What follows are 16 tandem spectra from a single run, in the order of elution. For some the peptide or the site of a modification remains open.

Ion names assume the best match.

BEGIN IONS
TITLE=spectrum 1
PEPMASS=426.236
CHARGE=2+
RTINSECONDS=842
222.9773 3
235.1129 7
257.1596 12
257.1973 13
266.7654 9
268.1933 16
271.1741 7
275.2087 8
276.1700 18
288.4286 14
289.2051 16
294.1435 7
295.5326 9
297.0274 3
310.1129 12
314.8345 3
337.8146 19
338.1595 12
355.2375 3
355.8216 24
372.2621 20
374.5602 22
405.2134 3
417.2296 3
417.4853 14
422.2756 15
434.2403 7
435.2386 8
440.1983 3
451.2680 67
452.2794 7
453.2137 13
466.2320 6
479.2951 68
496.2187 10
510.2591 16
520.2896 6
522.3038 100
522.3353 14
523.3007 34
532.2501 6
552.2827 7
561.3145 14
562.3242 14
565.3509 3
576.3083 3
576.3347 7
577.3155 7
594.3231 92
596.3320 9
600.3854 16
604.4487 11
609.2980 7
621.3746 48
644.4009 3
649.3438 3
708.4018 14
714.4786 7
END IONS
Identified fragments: -
ID: no peptide assigned

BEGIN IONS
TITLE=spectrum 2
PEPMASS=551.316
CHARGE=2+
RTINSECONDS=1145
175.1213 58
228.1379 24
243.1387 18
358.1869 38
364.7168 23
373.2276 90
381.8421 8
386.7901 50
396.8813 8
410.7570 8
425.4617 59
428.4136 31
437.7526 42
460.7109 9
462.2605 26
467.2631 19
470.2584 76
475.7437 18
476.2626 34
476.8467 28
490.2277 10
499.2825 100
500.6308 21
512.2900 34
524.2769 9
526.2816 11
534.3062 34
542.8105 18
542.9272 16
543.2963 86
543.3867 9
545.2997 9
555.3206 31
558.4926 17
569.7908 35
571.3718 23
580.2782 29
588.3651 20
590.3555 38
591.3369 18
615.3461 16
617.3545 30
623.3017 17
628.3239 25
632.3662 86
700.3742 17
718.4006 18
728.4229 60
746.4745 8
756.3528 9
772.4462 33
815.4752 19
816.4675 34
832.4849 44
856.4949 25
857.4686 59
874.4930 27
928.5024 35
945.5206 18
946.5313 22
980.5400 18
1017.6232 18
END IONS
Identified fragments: 175.1213 -> y1, 462.2605 -> y3, 632.3662 -> y5, 373.2276 -> y6²⁺, 874.4930 -> y7, 437.7526 -> y7²⁺, 228.1379 -> b2, 470.2584 -> b4, 615.3461 -> y5-NH3, 728.4229 -> y6-NH3, 364.7168 -> y6-NH3²⁺, 856.4949 -> y7-H2O, 857.4686 -> y7-NH3, 524.2769 -> b5-NH3, 542.8105 -> parent-NH3²⁺
ID: NIELAVMRR - 0.65

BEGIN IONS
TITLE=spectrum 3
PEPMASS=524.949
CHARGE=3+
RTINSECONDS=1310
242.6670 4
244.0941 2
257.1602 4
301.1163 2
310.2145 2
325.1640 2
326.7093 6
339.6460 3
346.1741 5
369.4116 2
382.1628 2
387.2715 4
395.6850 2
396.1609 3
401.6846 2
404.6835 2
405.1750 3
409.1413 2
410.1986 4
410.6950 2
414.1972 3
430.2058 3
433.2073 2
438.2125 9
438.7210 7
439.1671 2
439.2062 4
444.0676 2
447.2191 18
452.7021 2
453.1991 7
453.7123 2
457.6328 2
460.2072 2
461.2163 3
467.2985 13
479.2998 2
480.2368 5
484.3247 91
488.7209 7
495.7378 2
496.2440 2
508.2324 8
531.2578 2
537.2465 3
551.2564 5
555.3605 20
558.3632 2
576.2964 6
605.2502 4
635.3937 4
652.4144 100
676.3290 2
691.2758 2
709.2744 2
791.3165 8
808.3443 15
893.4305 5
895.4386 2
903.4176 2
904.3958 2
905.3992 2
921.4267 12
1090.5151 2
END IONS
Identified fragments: -
ID: no reliable match

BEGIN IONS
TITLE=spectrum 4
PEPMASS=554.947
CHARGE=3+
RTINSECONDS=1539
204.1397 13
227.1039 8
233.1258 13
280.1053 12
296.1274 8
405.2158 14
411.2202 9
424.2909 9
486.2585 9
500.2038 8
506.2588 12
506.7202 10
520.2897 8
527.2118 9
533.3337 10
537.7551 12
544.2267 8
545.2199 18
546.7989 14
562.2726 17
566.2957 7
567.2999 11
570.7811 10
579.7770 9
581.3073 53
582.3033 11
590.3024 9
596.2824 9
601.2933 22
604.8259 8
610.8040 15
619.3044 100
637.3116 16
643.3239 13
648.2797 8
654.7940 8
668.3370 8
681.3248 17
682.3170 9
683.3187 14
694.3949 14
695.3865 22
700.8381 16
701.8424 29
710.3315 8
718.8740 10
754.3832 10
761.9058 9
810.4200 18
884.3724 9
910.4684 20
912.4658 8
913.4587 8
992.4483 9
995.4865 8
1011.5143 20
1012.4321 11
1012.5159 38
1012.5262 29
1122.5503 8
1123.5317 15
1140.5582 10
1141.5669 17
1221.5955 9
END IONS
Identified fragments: -
ID: unknown

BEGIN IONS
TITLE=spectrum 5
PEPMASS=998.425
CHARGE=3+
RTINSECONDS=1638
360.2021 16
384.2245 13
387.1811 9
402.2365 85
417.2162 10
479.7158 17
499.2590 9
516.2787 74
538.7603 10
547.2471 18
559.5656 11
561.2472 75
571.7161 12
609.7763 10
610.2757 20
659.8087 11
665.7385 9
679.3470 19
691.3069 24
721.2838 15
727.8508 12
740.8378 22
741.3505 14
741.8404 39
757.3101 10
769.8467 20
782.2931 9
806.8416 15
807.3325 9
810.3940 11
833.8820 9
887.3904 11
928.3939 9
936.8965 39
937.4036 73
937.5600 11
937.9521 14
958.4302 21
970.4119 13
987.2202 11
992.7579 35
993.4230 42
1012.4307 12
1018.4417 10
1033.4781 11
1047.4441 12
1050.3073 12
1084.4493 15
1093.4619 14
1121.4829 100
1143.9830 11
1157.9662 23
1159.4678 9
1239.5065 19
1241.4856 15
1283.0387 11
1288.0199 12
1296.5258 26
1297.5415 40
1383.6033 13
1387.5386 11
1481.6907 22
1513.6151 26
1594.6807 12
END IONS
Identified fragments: 402.2365 -> y4, 516.2787 -> y5, 679.3470 -> y6, 810.3940 -> y7, 970.4119 -> y8, 1084.4493 -> y9, 1513.6151 -> y13, 757.3101 -> y13²⁺, 806.8416 -> y14²⁺, 936.8965 -> y16²⁺, 1018.4417 -> y17²⁺, 887.3904 -> b8, 958.4302 -> b9, 479.7158 -> b9²⁺, 1121.4829 -> b10, 561.2472 -> b10²⁺, 609.7763 -> b11²⁺, 691.3069 -> b12²⁺, 740.8378 -> b13²⁺, 1012.4307 -> b18²⁺, 1157.9662 -> b20²⁺, 1239.5065 -> b21²⁺, 1296.5258 -> b22²⁺, 384.2245 -> y4-H2O, 499.2590 -> y5-NH3, 1594.6807 -> y14-H2O, 928.3939 -> y16-NH3²⁺, 1288.0199 -> b22-NH3²⁺, 992.7579 -> parent-NH3³⁺, 417.2162 -> int PYVG, 937.4036 -> y16²⁺ M+1
ID: NRGIDSEDAYPYVGQDENC(cam)MYNPTGK - 0.90
Chemical formula: C125H185N35O47S2
Bond coverage: 12 of 25
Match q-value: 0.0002

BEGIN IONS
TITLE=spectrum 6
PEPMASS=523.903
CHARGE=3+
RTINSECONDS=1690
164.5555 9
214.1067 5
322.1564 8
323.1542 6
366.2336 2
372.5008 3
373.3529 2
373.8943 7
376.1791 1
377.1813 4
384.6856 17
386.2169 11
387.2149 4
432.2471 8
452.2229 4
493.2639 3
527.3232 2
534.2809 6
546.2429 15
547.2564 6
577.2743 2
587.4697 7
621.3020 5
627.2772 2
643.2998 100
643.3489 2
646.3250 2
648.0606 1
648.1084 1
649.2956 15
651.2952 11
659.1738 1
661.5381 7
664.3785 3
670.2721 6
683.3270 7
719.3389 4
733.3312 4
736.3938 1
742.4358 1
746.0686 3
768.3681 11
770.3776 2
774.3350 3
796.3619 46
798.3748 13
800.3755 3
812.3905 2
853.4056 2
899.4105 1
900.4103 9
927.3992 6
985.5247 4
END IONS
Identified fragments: 386.2169 -> y3, 546.2429 -> y4, 643.2998 -> y5, 322.1564 -> y5²⁺, 774.3350 -> y6, 649.2956 -> b5, 796.3619 -> b6, 927.3992 -> b7, 621.3020 -> a5, 768.3681 -> a6, 899.4105 -> a7
ID: DVRDYFMPC(cam)PNR - 0.90
Chemical formula: C67H100N20O20S2
Bond coverage: 5 of 11
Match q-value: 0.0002

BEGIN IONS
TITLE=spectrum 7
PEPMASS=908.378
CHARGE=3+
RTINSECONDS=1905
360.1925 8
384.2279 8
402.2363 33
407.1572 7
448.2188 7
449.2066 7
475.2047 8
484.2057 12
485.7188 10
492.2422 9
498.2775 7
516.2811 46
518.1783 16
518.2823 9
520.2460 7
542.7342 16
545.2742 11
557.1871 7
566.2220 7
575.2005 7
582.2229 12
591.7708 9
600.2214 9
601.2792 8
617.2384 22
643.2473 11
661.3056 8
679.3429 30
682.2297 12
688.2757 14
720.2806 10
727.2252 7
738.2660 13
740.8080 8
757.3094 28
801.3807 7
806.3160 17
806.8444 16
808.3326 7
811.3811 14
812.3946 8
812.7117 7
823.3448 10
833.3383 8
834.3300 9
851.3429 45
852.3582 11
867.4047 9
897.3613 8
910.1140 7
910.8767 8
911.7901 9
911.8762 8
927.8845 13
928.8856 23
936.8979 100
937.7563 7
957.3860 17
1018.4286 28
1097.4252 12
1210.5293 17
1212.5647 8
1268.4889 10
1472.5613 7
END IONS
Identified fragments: 402.2363 -> y4, 516.2811 -> y5, 679.3429 -> y6, 485.7188 -> y8²⁺, 542.7342 -> y9²⁺, 757.3094 -> y13²⁺, 806.8444 -> y14²⁺, 936.8979 -> y16²⁺, 1018.4286 -> y17²⁺, 617.2384 -> b6, 688.2757 -> b7, 851.3429 -> b8, 1210.5293 -> b11, 384.2279 -> y4-H2O, 720.2806 -> y12-NH3²⁺, 927.8845 -> y16-H2O²⁺, 1268.4889 -> y22-NH3²⁺, 484.2057 -> b5-H2O, 833.3383 -> b8-H2O, 823.3448 -> a8, 360.1925 -> int PYV, 448.2188 -> int YVGQ, 545.2742 -> int PYVGQ
ID: GIDSEDAYPYVGQDENC(cam)MYNPTGK - 0.90
Chemical formula: C115H167N29O44S2
Bond coverage: 10 of 23
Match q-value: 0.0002

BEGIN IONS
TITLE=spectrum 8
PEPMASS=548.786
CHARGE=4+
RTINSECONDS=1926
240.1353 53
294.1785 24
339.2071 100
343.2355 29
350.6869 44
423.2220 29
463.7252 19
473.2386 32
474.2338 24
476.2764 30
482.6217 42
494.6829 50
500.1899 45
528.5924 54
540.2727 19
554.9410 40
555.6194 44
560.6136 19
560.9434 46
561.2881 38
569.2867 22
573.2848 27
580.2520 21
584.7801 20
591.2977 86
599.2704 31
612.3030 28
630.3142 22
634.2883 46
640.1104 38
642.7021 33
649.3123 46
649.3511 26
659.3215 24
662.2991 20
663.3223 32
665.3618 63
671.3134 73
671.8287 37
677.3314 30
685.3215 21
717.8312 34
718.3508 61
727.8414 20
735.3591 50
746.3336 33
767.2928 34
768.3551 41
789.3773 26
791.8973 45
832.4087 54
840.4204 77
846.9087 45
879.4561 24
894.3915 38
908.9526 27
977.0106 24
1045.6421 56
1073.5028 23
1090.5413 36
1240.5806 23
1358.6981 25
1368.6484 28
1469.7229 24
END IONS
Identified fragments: 591.2977 -> y5, 240.1353 -> b5²⁺, 573.2848 -> y5-H2O, 630.3142 -> y6-H2O, 768.3551 -> y7-NH3
ID: GRPAPEVKWTREHGESLDK - 0.30

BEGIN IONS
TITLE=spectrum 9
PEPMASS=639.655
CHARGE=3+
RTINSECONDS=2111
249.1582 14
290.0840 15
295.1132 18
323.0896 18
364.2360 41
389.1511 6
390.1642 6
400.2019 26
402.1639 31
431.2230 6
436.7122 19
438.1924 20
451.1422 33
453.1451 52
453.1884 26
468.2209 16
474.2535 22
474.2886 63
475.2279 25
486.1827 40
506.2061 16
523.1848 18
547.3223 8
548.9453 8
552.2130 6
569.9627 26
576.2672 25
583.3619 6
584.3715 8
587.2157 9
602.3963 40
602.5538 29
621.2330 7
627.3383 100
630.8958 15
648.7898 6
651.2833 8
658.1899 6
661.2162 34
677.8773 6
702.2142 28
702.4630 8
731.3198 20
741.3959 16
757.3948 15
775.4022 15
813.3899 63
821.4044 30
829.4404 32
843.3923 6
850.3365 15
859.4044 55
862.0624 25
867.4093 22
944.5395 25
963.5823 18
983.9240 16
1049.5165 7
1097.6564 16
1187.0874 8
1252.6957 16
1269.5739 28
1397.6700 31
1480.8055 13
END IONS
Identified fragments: -
ID: unidentified

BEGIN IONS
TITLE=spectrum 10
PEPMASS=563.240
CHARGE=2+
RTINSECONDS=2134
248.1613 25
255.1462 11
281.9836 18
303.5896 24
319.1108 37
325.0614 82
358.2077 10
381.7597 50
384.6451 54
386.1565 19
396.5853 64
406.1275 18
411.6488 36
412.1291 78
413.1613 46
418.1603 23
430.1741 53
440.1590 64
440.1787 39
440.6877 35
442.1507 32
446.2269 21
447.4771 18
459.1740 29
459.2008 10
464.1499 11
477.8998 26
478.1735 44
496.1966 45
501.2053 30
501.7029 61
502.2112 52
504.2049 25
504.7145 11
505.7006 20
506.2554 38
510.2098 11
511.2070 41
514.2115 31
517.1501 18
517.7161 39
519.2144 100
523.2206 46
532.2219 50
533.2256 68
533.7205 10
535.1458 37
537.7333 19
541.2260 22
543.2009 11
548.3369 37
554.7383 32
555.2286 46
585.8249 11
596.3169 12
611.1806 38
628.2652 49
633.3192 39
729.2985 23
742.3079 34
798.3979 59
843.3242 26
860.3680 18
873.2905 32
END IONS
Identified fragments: -
ID: no reliable match

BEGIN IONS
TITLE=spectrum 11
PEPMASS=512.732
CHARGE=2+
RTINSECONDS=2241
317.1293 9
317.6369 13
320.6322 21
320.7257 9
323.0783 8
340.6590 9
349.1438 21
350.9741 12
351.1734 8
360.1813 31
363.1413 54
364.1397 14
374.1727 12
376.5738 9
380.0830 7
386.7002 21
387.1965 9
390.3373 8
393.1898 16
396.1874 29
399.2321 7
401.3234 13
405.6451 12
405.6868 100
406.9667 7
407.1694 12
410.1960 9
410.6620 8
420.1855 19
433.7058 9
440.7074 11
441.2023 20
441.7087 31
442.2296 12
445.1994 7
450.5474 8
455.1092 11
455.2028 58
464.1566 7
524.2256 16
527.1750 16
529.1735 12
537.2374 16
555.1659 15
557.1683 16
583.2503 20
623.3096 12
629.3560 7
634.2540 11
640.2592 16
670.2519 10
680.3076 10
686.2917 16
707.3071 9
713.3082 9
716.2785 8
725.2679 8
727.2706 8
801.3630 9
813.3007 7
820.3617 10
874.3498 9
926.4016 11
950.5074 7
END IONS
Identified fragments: -
ID: not identified

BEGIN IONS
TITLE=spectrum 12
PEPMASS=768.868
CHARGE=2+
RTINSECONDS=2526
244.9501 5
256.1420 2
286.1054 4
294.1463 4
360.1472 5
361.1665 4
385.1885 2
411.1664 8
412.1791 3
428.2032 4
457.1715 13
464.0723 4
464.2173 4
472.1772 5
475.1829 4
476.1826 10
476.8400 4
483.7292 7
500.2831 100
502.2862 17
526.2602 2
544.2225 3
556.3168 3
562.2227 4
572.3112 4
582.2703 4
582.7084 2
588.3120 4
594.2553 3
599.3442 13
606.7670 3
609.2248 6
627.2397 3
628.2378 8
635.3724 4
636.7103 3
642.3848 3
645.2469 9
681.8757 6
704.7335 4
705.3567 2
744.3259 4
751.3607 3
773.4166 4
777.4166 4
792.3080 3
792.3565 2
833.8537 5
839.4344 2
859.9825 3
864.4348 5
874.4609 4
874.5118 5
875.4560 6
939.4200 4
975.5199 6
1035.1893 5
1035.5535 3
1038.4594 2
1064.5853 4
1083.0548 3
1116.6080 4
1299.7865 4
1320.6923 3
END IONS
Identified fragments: 500.2831 -> y4, 599.3442 -> y5, 874.4609 -> y7, 975.5199 -> y8, 475.1829 -> b4, 562.2227 -> b5, 457.1715 -> b4-H2O, 645.2469 -> b6-H2O, 792.3080 -> b7-H2O
ID: (pyro)-QFTDSTFQVPVER - 0.90
Chemical formula: C69H101N17O23
Bond coverage: 5 of 12
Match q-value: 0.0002

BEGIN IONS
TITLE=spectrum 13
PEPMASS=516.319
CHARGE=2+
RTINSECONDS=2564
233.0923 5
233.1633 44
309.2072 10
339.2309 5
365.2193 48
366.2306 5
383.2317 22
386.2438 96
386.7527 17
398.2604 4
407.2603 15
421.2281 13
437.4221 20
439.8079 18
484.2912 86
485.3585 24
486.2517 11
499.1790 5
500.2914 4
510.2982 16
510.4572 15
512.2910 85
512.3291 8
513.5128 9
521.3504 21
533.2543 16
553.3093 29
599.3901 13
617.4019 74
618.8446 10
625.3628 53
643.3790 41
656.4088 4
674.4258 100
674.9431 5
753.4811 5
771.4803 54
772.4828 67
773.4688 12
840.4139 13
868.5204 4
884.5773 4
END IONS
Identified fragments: 407.2603 -> y3, 617.4019 -> y5, 309.2072 -> y5²⁺, 674.4258 -> y6, 771.4803 -> y7, 386.2438 -> y7²⁺, 884.5773 -> y8, 512.2910 -> b5, 625.3628 -> b6, 233.1633 -> a2, 484.2912 -> a5, 365.2193 -> int LPGP
ID: FLPGPLFLK - 0.99
Chemical formula: C54H82N10O10
Bond coverage: 6 of 8
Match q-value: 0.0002

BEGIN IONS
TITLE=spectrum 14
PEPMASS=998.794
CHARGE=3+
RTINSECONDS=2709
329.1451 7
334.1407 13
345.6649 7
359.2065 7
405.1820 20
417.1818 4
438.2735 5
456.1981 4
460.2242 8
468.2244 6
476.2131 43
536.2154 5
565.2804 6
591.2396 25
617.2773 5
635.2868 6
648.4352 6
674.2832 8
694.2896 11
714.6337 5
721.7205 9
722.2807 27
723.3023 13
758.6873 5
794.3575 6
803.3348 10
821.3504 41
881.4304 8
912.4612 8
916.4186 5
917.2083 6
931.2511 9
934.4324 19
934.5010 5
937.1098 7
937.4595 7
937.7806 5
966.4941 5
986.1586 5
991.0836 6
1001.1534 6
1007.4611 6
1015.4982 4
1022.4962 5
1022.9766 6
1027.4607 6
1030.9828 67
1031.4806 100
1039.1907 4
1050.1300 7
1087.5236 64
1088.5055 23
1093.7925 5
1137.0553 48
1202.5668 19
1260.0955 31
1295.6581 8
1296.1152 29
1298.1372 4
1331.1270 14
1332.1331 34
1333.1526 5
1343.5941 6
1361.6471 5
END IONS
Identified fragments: 1015.4982 -> y8, 881.4304 -> y14²⁺, 1030.9828 -> y17²⁺, 1087.5236 -> y18²⁺, 1137.0553 -> y19²⁺, 1202.5668 -> y20²⁺, 1260.0955 -> y21²⁺, 1331.1270 -> y23²⁺, 334.1407 -> b3, 405.1820 -> b4, 476.2131 -> b5, 591.2396 -> b6, 722.2807 -> b7, 821.3504 -> b8, 934.4324 -> b9, 1031.4806 -> b10, 803.3348 -> b8-H2O, 916.4186 -> b9-H2O, 694.2896 -> a7, 417.1818 -> int ADMV
ID: DAFAADMVLPDSFDAREQWPNC(cam)PTIK - 0.90
Chemical formula: C132H196N34O42S2
Bond coverage: 10 of 25
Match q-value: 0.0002

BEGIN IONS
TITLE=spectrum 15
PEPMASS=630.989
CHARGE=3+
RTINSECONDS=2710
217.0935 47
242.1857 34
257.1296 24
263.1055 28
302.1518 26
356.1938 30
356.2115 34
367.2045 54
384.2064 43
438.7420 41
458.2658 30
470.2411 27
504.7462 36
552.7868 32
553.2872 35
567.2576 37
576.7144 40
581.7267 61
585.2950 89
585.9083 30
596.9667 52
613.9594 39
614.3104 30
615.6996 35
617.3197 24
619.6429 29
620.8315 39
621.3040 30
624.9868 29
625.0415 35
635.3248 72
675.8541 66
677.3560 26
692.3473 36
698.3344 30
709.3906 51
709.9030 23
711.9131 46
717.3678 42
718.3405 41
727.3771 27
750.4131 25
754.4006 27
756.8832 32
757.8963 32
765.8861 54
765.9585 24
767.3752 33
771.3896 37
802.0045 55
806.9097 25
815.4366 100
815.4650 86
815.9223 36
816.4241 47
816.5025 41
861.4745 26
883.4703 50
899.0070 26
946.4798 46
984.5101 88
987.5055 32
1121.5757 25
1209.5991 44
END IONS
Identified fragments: 585.2950 -> y4, 883.4703 -> y7, 984.5101 -> y8, 765.8861 -> y12²⁺, 815.4366 -> y13²⁺, 504.7462 -> b8²⁺, 1121.5757 -> b9, 675.8541 -> y11-NH3²⁺, 756.8832 -> y12-H2O²⁺, 806.9097 -> y13-NH3²⁺, 552.7868 -> b9-NH3²⁺, 624.9868 -> parent-H2O³⁺, 567.2576 -> int QYFQ, 553.2872 -> b9-NH3²⁺ M+1
ID: NFVYVFHTLGQYFQK - 0.90
Chemical formula: C93H127N21O22
Bond coverage: 6 of 14
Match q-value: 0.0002

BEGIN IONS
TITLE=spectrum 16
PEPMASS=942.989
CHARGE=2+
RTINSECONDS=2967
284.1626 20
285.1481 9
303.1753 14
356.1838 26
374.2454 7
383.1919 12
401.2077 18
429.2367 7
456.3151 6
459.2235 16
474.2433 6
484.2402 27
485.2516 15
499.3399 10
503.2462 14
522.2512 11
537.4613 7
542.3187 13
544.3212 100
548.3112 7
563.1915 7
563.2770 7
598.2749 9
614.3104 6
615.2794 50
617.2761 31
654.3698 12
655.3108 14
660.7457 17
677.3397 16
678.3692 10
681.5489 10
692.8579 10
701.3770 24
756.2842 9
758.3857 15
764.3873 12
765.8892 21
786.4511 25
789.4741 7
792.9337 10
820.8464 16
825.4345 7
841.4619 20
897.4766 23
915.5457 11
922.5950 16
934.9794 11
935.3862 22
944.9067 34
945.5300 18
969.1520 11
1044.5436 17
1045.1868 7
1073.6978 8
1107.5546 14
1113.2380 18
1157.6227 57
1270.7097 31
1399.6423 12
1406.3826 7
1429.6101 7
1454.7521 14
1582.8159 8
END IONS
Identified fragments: 544.3212 -> y5, 786.4511 -> y7, 1044.5436 -> y9, 1157.6227 -> y10, 1270.7097 -> y11, 701.3770 -> y12²⁺, 356.1838 -> b3, 484.2402 -> b4, 615.2794 -> b5, 841.4619 -> b7, 897.4766 -> y8-H2O, 692.8579 -> y12-NH3²⁺
ID: (ac)-AELQMLLEEEIPSGKR - 0.90
Chemical formula: C81H137N21O28S
Bond coverage: 7 of 15
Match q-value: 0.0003

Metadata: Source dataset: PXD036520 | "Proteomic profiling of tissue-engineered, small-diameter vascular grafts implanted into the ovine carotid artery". Taxon: Ovis aries. Proteolysis: trypsin. Note that the instrument was timsTOF Pro.